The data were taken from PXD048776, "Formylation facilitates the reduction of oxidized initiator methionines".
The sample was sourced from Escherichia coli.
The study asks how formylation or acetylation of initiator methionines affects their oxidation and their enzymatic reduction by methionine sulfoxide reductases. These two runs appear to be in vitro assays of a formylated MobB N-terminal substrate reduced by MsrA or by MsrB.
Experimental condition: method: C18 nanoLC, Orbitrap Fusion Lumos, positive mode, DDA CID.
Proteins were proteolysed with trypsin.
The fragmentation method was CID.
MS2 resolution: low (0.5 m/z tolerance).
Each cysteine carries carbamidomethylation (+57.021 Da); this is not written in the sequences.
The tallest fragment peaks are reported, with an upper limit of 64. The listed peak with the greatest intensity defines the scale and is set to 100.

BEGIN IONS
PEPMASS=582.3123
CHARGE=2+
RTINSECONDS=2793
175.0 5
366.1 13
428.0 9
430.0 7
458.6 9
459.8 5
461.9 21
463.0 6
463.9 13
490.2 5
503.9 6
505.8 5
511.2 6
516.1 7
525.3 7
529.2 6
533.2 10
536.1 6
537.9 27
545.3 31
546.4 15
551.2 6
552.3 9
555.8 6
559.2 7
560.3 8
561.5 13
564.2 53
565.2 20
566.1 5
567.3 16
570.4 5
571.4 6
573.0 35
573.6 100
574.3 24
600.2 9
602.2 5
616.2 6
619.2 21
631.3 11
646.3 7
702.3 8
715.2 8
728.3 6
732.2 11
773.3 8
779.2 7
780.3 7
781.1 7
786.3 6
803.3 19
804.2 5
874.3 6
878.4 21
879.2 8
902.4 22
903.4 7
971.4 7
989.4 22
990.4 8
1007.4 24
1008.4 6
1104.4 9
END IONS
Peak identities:
175.0: y1 +R
545.3: y5
878.4: y8 +GFE
1007.4: y9 +E
490.2: b4
619.2: b5 +E
732.2: b6 +L
803.3: b7 +A
902.4: b8 +V
989.4: b9 +S
602.2: b5-NH3
715.2: b6-NH3
786.3: b7-NH3
971.4: b9-H2O
573.6: prec-H2O++
879.2: y8 iso1
903.4: b8 iso1
1008.4: y9 iso1
Potential peptides:
1. REGFELAVSR (prob. 99%)
Modifications: none; Elemental formula: C50H82N16O16; Monoisotopic mass: 1162.6095 Da; Error: +0.5 ppm; Bonds covered: 8 of 9; Observed mass: 1162.610 Da